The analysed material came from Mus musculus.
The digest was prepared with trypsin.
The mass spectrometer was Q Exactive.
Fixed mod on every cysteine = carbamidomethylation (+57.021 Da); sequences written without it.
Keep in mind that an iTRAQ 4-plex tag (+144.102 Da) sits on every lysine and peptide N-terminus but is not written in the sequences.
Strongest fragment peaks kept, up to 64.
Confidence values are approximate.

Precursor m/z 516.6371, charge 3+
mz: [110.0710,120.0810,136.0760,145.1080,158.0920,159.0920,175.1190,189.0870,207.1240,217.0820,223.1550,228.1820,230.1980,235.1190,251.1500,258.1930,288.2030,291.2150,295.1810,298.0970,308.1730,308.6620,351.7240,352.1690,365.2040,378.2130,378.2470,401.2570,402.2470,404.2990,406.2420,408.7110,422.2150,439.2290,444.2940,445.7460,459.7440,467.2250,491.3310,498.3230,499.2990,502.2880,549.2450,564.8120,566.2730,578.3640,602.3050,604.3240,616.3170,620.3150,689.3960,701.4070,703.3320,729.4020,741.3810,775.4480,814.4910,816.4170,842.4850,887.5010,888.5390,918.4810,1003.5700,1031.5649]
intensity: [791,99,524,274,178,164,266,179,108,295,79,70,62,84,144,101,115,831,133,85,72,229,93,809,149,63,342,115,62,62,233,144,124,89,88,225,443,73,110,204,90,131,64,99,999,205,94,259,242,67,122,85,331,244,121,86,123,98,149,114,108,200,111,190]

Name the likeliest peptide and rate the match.
RGEELLQSLSK
Conf.: 99%

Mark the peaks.
- 145.11: cleaved tag
- 291.22: y1
- 308.66: b4^2+
- 365.20: b5^2+
- 378.25: y2
- 491.33: y3
- 578.36: y4
- 616.32: b4
- 689.40: y5-NH3
- 701.41: a5
- 729.40: b5
- 814.49: a6
- 842.49: b6